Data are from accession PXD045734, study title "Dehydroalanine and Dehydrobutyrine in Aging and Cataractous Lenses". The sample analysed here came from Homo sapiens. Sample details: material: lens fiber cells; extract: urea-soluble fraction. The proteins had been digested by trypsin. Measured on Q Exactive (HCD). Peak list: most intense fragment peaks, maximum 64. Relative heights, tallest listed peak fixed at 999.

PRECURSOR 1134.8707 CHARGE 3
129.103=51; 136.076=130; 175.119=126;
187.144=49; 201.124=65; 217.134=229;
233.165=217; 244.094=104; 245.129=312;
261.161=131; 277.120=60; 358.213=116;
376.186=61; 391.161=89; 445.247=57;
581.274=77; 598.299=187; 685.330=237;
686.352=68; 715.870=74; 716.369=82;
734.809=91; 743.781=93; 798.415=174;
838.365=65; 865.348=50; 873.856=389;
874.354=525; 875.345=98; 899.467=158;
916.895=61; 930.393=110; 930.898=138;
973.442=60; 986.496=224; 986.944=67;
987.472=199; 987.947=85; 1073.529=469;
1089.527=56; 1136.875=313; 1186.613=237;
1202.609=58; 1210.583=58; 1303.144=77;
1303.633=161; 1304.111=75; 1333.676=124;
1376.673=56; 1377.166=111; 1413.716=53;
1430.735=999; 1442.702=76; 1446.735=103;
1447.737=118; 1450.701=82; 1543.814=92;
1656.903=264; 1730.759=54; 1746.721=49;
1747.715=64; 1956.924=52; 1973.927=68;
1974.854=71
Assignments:
136.076: Y immonium
175.119: y1
201.124: internal LS
217.134: internal PF-CO
233.165: a2
244.094: internal DQ
245.129: internal PF
261.161: b2
358.213: internal LPF
376.186: b3
391.161: internal FDQ
445.247: internal PFLS
581.274: y4-NH3
598.299: y4
685.330: y5
715.870: y12++
716.369: y12++ iso1
798.415: y6
899.467: y7
986.496: y8
1073.529: y9
1186.613: y10
1333.676: y11
1413.716: y12-NH3
1430.735: y12
1543.814: y13
1656.903: y14
1746.721: b14
1747.715: b14 iso1
Best match: LFDQFFGEGLFEYDLLPFLSSTISPYYR with a potassium ion in place of a proton (+37.956 Da); the site is not settled
Assignment confidence: 90%
Alternatives: none in contention
Protein match: Alpha-crystallin A chain (CRYAA, P02489); Protein positions: 22-49; Protein's organism: Homo sapiens